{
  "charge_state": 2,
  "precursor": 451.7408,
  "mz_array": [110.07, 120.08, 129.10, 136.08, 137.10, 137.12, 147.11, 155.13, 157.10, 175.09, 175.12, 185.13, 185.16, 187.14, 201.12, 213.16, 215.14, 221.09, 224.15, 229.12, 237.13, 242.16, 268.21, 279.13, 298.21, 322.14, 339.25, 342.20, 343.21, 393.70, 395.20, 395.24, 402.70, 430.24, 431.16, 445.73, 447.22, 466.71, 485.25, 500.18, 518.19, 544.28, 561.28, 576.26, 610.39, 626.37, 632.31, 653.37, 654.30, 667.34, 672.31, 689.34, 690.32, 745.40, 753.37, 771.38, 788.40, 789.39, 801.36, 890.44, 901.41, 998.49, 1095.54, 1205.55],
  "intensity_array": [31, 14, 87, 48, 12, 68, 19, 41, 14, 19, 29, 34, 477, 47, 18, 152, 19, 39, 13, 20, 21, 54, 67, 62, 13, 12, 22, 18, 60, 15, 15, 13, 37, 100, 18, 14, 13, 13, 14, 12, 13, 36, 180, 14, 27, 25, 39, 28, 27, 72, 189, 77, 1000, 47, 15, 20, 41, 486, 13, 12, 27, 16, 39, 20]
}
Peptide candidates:
1. IVEMSTSK[Label:13C(6)15N(2)], 0.99
PTMs: a heavy SILAC label on K8 | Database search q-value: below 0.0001 | Neutral mass: 901.467 Da
Peaks accounted for: y(1) at 155.13, y(2) at 242.16, y(3) at 343.21, y(4) at 430.24, y(5) at 561.28, y(6) at 690.32, y(7) at 789.39, y(7) 2+ at 395.20, b(2) at 213.16, b(3) at 342.20, y(1)-H2O at 137.12, y(2)-H2O at 224.15, y(6)-H2O at 672.31, y(7)-H2O at 771.38, a(2) at 185.16, VE-CO internal at 201.12, VE internal at 229.12

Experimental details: Organism of origin: Homo sapiens. Recorded for this sample: strain: Jurkat T cells with heavy-labelled Raji B cells; material: PD-1-OST affinity-purified complexes from cell lysate; extract: Strep-Tactin affinity purification. The digestion used trypsin. The peptides were measured on Orbitrap Fusion Lumos. These are deconvoluted peaks, so an ion of higher charge, the precursor included, can appear at its 1+ m/z.